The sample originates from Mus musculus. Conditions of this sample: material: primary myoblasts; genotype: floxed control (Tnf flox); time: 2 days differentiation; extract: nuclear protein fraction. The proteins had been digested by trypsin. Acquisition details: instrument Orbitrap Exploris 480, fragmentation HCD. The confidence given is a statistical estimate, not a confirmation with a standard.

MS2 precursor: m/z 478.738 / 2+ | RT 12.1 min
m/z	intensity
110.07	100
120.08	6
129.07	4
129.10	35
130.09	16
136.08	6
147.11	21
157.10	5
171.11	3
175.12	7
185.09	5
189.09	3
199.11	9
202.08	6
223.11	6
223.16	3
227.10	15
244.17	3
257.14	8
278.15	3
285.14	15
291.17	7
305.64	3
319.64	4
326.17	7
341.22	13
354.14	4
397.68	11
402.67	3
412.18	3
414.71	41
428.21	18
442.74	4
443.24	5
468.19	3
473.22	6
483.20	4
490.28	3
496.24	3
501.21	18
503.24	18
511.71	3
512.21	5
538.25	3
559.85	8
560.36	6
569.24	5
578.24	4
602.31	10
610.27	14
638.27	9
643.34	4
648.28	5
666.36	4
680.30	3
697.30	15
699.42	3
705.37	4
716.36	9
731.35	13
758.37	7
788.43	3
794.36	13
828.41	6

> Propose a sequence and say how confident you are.
GAPEVPDSGK, probability 99%

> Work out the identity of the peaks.
147.11 -> y_1, 291.17 -> y_3, 503.24 -> y_5, 602.31 -> y_6, 731.35 -> y_7, 828.41 -> y_8, 414.71 -> y_8++, 129.07 -> b_2, 129.10 -> y_1-H2O, 130.09 -> y_1-NH3, 538.25 -> PEVPD internal
Likely interfering peptide: HFSEHPSMSNMK (3+, m/z 477.88): 278.15 -> y_2, 285.14 -> b_2, 501.21 -> b_4, 610.27 -> y_5, 638.27 -> b_5, 697.30 -> y_6, 794.36 -> y_7